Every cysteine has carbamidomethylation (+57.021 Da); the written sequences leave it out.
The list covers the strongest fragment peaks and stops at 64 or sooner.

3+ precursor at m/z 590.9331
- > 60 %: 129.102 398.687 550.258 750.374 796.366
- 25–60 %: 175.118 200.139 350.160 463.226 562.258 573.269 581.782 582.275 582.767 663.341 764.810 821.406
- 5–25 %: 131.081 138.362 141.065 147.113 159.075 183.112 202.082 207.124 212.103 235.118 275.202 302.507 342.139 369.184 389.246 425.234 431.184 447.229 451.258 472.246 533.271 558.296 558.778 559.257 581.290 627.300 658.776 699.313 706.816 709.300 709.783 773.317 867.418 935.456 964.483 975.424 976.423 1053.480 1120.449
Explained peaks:
175.118: y1
447.229: y4
562.258: y5
699.313: y6
350.160: y6^2
796.366: y7
398.687: y7^2
706.816: y13^2
159.075: b2
975.424: b10
141.065: b2-18
212.103: b3-18
131.081: a2
976.423: b10 iso1
Interpretation: ASAECGKDGVPHDANSR
Conf.: 90%
Modifications: only the fixed ones | Elemental formula: C69H111N25O28S | Precursor mass error: +1.3 ppm | Backbone bonds with an ion: 7 of 16 | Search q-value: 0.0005 | Order not shown by the fragments: A1-S2, A3-E4, C5-V10, A14-S16

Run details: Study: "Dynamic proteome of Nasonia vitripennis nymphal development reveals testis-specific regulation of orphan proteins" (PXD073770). The origin of the sample is Nasonia vitripennis. The digestion used trypsin. The instrument was Q Exactive HF.